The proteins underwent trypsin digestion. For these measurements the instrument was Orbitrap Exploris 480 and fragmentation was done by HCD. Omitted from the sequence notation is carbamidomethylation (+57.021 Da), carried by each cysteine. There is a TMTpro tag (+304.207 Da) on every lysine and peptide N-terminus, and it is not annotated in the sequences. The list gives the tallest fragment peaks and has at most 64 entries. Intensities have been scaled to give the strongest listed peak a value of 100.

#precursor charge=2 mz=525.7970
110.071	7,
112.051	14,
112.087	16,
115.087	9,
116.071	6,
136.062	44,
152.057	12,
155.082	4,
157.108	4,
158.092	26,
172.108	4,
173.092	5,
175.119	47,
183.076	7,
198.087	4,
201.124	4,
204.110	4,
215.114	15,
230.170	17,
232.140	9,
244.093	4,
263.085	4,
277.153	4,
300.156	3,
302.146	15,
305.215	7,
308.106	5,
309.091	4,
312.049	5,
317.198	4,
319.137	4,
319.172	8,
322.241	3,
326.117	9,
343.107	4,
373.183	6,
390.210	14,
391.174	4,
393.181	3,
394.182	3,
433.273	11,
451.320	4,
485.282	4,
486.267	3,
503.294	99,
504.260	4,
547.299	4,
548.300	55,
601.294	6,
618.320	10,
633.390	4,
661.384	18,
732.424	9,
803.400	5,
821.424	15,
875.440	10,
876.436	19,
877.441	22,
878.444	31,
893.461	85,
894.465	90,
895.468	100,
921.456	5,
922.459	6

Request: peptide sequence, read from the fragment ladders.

The neutral mass calculated from the precursor m/z 525.7970 and charge 2+ is 1049.579 Da.

y series, C-terminal residue first, counted from water plus a proton (19.018):
y1 175.119: +156.101 = R
y2 232.140: +57.021 = G
y3 319.172: +87.032 = S
y4 390.210: +71.038 = A
y5 503.294: +113.084 = L/I
y6 618.320: +115.026 = D
From the last y ion to the whole peptide (MH+): 432.27 = Q with the terminal +304.21

b series, N-terminal end first, starting from the mass of a proton (1.007):
b1 433.273: +432.266 = Q with the terminal +304.21
b2 548.300: +115.027 = D
b3 661.384: +113.084 = L/I
b4 732.424: +71.040 = A
From: last b ion; to: whole peptide (MH+ - H2O); difference: 300.15 = an unassigned stretch

We match the spectrum to QDIASGR, calculated mass 1049.579 Da. The ladders do not distinguish L from I.

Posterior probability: 99%
Peak identities: 112.087 [imm R-NH3], 157.108 [y1-H2O], 158.092 [y1-NH3], 175.119 [y1], 215.114 [y2-NH3], 232.140 [y2], 300.156 [internal DIA], 302.146 [y3-NH3], 305.215 [whole tag], 319.172 [y3], 373.183 [y4-NH3], 390.210 [y4], 433.273 [b1], 485.282 [y5-H2O], 486.267 [y5-NH3], 503.294 [y5], 548.300 [b2], 601.294 [y6-NH3], 618.320 [y6], 633.390 [a3], 661.384 [b3], 732.424 [b4]